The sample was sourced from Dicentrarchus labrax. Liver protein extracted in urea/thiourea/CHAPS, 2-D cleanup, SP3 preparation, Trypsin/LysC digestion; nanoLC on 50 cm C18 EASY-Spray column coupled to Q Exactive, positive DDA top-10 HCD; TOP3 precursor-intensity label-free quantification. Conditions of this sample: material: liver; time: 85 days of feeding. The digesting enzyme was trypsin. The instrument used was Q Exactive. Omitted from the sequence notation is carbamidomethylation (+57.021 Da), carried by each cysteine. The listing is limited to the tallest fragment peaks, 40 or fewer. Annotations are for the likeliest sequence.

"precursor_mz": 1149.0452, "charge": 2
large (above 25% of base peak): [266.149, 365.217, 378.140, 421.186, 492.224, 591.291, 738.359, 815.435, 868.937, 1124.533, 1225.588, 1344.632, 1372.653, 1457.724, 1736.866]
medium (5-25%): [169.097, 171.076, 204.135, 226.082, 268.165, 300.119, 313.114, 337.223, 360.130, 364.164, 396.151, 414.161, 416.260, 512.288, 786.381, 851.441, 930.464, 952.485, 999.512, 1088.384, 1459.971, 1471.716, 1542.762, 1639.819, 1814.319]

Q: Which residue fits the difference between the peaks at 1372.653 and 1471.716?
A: Peak-to-peak difference 99.063; matches valine (V), residue mass 99.068.

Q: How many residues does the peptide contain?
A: It contains 22 residues.

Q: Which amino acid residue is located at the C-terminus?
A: It is lysine (K).

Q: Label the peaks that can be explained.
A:
  204.135 y2+ +GK
  364.164 y3+ +C
  421.186 y4+ +G
  492.224 y5+ +A
  591.291 y6+ +V
  738.359 y7+ +F
  851.441 y8+ +L
  952.485 y9+ +T
  1124.533 y11+ +GD
  1225.588 y12+ +T
  1372.653 y13+ +F
  1471.716 y14+ +V
  1542.762 y15+ +A
  1639.819 y16+ +P
  1736.866 y17+ +P
  868.937 y17++
  226.082 b2-H2O+
  313.114 b3-H2O+
  414.161 b4-H2O+
  169.097 PA internal
  266.149 PPA internal
  268.165 PAV internal
  365.217 PPAV internal
  512.288 PPAVF internal

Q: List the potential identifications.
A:
1. ENSTEPPAVFTGDTLFVAGCGK [secure]

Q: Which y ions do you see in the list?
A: y2, y3, y4, y5, y6, y7, y8, y9, y11, y12, y13, y14, y15, y16 and y17.

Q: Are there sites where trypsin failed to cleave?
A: The peptide contains none.